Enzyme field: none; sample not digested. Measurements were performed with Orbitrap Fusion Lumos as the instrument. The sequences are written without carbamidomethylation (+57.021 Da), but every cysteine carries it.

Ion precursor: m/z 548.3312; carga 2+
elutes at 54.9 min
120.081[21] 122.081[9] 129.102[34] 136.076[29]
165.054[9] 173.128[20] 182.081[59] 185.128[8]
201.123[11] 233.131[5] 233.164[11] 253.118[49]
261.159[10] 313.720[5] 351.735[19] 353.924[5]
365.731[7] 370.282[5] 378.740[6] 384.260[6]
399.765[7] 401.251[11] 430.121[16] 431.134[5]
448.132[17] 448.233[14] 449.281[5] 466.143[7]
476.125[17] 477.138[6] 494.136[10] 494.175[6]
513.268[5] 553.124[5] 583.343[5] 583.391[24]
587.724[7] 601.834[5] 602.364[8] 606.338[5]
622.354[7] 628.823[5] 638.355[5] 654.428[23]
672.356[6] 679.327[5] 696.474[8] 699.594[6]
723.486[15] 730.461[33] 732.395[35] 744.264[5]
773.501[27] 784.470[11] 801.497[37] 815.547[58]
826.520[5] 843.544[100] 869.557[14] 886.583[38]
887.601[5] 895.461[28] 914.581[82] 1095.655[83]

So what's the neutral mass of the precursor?
The calculation (m/z − 1.00728) × 2 returns 1094.648 Da.

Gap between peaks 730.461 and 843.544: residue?
With a residue mass of 113.084, leucine or isoleucine (L/I) matches the gap of 113.083.

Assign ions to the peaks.
y1+ +Y (182.081) | y2+ +A (253.118) | y4+ +FL (513.268) | b3+ +KLK (370.282) | b5+ +NV (583.391) | b6+ +F (730.461) | b6++ (365.731) | b7+ +L (843.544) | b8+ +A (914.581) | b7-NH3+ (826.520) | b8-NH3++ (449.281) | a7+ (815.547) | a8+ (886.583) | precursor+ (1095.655) | imm F (120.081) | imm Y (136.076)

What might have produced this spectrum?
KLKNVFLAY (prob. 99%)

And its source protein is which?
Galactosylgalactosylxylosylprotein 3-beta-glucuronosyltransferase 3 (B3GAT3, O94766), residues 4 to 12.